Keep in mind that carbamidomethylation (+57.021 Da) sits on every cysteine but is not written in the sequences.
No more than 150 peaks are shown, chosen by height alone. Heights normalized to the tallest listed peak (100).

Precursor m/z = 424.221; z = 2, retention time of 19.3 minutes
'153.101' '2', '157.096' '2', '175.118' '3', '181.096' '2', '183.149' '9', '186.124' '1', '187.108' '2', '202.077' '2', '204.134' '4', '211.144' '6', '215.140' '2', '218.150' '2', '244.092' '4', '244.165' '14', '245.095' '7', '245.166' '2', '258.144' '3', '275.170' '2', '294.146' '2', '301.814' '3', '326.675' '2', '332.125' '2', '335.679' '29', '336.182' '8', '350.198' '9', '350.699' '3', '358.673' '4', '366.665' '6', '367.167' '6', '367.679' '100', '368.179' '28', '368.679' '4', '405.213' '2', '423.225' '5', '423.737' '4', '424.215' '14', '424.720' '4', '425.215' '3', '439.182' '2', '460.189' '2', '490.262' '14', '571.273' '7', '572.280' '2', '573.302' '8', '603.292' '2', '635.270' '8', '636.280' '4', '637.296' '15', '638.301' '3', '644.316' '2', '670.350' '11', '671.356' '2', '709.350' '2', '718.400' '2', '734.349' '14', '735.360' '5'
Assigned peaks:
ion	m/z
y7^2	367.679
y7-64^2	335.679
y7^2 iso1	368.179
y6	637.296
y7	734.349
y5	490.262
y7-64	670.350
a2	183.149
y6-64	573.302
y7-64^2 iso1	336.182
internal PM(ox)	245.095
b2	211.144
y2	204.134
y7-18^2	358.673
y7^2 iso2	368.679
y6 iso1	638.301
y3-17	258.144
y3	275.170
y7-64 iso1	671.356
internal PM(ox)SQ	460.189
internal PM(ox)S	332.125
y2-17	187.108
y2-18	186.124
Match: LPM(ox)SQAGK
Conf.: secure
PTMs: oxidation on M3
Monoisotopic mass: 846.4269 Da
Cleavages seen: 5 of 7
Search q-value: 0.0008
From protein: Small ribosomal subunit protein bS1 (rpsA, O67462)
Position in protein: 125-132
Specificity: one end was not made by the enzyme
Order taken from the database: S4-Q5, G7-K8

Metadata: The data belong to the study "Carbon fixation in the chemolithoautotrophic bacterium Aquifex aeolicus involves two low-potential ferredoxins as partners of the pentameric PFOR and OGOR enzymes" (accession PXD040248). The origin of the sample is Aquifex aeolicus. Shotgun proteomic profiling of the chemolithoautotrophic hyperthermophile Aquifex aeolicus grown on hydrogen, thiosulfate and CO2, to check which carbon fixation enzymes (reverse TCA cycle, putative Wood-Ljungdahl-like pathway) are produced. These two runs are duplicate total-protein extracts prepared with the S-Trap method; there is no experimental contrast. Sample details: strain: VF5; material: cells; medium: SME mineral medium with thiosulfate under H2/CO2; time: late exponential phase; extract: total protein extract (5% SDS), S-Trap digestion. Proteins were subjected to digestion with trypsin. Data were collected with HCD fragmentation on Q Exactive.